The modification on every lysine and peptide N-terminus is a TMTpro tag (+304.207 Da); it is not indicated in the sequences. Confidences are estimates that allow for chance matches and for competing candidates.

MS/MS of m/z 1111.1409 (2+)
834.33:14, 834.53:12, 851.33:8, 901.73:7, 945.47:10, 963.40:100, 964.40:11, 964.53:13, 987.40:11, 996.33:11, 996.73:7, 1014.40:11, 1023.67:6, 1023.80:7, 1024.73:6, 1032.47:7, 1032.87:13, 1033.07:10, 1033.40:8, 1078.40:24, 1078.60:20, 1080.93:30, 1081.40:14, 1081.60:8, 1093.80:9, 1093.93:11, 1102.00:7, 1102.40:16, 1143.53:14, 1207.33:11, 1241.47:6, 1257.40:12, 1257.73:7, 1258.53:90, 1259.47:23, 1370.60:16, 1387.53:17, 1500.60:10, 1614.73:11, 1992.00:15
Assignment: NKYEDEINKR
ID confidence: very high
Molecular formula: C79[13C]21H164N20[15N]6O29
Bonds covered: 8 of 9
Peak annotations:
y4+	834.53
y5+ +E	963.40
y6+ +D	1078.40
y8+ +YE	1370.60
y9++ +K	901.73
b2+ +NK	851.33
b3+ +Y	1014.40
b4+ +E	1143.53
b5+ +D	1258.53
b6+ +E	1387.53
b7+ +I	1500.60
b8+ +N	1614.73
y5-H2O+	945.47
b3-H2O+	996.33
b5-NH3+	1241.47
prec-H2O++	1102.00
y5+ iso1	964.40
b5+ iso1	1259.47

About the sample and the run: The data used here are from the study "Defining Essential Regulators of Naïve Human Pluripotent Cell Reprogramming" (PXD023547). The biological material was derived from Homo sapiens. Sample details: material: pluripotent stem cell chromatin; extract: anti-PCGF3+5 chromatin immunoprecipitation (RIME). Digestion protease: trypsin. Fragmentation was carried out by CID, with Orbitrap Fusion Lumos as the instrument. Fragment tolerance: 0.5 m/z.